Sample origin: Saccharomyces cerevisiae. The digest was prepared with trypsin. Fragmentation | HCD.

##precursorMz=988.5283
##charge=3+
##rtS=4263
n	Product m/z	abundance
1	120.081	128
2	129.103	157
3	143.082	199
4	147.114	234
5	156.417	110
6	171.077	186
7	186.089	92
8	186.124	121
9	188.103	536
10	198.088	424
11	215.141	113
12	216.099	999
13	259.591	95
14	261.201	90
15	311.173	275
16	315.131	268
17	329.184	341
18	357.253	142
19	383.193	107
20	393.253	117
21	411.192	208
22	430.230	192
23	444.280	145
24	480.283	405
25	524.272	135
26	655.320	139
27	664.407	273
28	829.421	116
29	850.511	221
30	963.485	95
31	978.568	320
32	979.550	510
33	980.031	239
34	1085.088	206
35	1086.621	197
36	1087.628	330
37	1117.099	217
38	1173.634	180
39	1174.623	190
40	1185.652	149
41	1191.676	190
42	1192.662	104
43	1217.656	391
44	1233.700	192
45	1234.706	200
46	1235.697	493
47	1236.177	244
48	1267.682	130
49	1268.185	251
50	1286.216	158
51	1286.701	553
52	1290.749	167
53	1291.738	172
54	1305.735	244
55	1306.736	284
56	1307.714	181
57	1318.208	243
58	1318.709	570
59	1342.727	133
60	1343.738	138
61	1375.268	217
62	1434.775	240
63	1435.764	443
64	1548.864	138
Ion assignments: {"b2": 216.099, "y24^2 M+1": 1318.709, "a2": 188.103, "b2-H2O": 198.088, "y4": 480.283, "b3": 329.184, "y9": 978.568, "b3-H2O": 311.173, "y6": 664.407, "y23^2 M+1": 1268.185, "y24^2": 1318.208, "y1": 147.114, "y8": 850.511, "y20^2": 1117.099, "y20-CH4SO^2": 1085.088, "b4": 430.230, "y11": 1191.676, "y21^2": 1173.634, "y12": 1290.749, "y1-H2O": 129.103, "y23^2": 1267.682, "F immonium": 120.081, "y3": 393.253, "int. PDAV": 383.193}
Proposed sequence: NTLTTSIM[Oxidation]EQRPDAVVNVQSVAISFVK
Certainty: high, 99%
Alternative assignments: none
Modified residues: oxidation on M8
Calculated mass: 2962.5434 Da
Protein's organism: Saccharomyces cerevisiae
Observed mass: 2962.563 Da
Order not shown by the fragments: N1-T2, T5-S6, M8-V15, N17-V18, S20-V21, A22-I23, F25-V26